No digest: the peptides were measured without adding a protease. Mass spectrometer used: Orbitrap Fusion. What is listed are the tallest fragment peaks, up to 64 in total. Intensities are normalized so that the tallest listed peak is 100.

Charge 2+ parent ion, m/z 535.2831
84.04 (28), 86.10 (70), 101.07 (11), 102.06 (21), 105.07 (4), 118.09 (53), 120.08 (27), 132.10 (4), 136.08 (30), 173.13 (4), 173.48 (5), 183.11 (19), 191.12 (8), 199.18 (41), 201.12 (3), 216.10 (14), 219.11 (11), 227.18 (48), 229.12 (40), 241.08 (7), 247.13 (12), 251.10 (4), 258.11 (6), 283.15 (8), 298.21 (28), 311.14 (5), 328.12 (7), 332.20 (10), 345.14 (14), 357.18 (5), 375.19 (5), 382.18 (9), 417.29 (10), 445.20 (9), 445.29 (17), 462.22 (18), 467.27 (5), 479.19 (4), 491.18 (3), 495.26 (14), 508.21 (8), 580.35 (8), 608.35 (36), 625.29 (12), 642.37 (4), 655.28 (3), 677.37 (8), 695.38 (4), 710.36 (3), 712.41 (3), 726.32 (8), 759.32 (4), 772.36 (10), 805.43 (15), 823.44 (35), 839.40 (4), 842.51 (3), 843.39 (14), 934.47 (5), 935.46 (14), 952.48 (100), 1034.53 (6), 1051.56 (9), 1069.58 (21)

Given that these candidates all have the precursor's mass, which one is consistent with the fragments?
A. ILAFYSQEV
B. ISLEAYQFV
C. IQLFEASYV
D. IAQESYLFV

A: ILAFYSQEV. How many b and y ions match? 14 for A, 3 for B, 2 for C and 2 for D.

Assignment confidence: 99%
What each peak is: b8 at 952.48, immonium L/I at 86.10, y1 at 118.09, b2 at 227.18, a2 at 199.18, y2-H2O at 229.12, b5 at 608.35, b7 at 823.44, immonium Y at 136.08, b3 at 298.21, immonium E-H2O at 84.04, immonium F at 120.08, immonium E at 102.06, y4 at 462.22, b4 at 445.29, b7-H2O at 805.43, SQ internal at 216.10, SQE internal at 345.14, b8-NH3 at 935.46, y7 at 843.39, LAFY internal at 495.26, y2 at 247.13, y5 at 625.29, immonium Q at 101.07, AF internal at 219.11, y6 at 772.36, LAF internal at 332.20, a4 at 417.29, AFY internal at 382.18, y4-NH3 at 445.20, a5 at 580.35, AF-CO internal at 191.12, YSQE internal at 508.21, b6-H2O at 677.37, FY-CO internal at 283.15, QE internal at 258.11, b8-H2O at 934.47, y3-H2O at 357.18, FY internal at 311.14, y3 at 375.19, YS internal at 251.10, b6 at 695.38